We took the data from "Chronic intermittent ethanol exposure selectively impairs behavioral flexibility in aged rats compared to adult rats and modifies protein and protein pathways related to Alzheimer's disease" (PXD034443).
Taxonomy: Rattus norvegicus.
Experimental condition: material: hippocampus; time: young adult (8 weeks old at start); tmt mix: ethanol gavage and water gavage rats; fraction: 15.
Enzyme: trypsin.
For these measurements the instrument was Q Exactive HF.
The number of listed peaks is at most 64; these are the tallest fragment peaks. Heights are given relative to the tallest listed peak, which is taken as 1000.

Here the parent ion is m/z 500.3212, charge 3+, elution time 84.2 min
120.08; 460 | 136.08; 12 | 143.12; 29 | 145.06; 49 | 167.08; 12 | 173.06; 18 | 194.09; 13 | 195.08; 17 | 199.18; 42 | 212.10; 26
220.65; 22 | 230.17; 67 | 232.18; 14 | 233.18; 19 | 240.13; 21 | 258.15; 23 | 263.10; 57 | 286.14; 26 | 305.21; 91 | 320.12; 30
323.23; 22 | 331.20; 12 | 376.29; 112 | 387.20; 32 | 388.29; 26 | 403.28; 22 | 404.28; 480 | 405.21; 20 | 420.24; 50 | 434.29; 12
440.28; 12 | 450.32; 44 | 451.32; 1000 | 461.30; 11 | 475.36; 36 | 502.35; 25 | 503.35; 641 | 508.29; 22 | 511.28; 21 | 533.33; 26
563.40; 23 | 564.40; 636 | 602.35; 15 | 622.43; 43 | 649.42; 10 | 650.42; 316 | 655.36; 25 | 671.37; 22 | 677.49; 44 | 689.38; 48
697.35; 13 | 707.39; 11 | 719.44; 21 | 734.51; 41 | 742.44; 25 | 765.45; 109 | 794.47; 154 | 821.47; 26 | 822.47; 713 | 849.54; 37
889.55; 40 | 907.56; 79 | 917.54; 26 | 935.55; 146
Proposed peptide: [TMTpro]-VVFN[Deamidated]GLLK[TMTpro]
Certainty: 99%
Mods: a TMTpro tag on the N-terminus, deamidation on N4 and a TMTpro tag on K8; Chemical formula: C59[13C]14H121N11[15N]4O17; Theoretical neutral mass: 1497.9416 Da; Mass error: +0.1 ppm; From protein: Protein kinase C epsilon type (Prkce, P09216); Neutral mass: 1497.942 Da; Residues whose order the peaks leave open: none
Interpreted peaks:
ion	m/z
y(1) +K[TMTpro]	451.32
y(2) +L	564.40
y(3) +L	677.49
y(4) +G	734.51
y(5) +N[Deamidated]	849.54
b(1) +[TMTpro]-V	404.28
b(2) +V	503.35
b(3) +F	650.42
b(4) +N[Deamidated]	765.45
b(5) +G	822.47
b(6) +L	935.55
y(1)-17	434.29
b(6)-18	917.54
a(1)	376.29
a(2)	475.36
a(3)	622.43
a(5)	794.47
a(6)	907.56
int(N[Deamidated]G-28)	145.06
int(N[Deamidated]G)	173.06
int(FN[Deamidated])	263.10
int(N[Deamidated]GL)	286.14
int(FN[Deamidated]G)	320.12
immonium F	120.08
tag ion	305.21